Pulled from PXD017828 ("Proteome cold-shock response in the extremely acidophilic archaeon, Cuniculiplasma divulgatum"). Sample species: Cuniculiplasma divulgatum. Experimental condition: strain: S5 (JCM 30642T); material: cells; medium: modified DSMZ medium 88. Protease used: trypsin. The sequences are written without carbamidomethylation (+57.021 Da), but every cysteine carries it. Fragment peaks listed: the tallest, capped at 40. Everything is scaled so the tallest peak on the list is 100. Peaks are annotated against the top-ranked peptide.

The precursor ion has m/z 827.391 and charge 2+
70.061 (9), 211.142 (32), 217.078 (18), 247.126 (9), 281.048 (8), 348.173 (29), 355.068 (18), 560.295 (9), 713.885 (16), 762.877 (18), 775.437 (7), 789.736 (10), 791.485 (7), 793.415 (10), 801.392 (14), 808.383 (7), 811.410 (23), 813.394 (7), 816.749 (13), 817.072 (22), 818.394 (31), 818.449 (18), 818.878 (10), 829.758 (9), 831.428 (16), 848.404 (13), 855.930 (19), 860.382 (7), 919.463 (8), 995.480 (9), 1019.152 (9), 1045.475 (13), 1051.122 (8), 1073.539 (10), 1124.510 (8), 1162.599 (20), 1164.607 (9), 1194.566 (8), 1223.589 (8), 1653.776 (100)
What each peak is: y8+ 995.480, y9+ 1124.510, y10+ 1223.589, precursor-H2O++ 818.394, precursor-NH3++ 818.878, precursor+ 1653.776
Hits:
#1 MADIVENFSEELEK - uncertain, 60%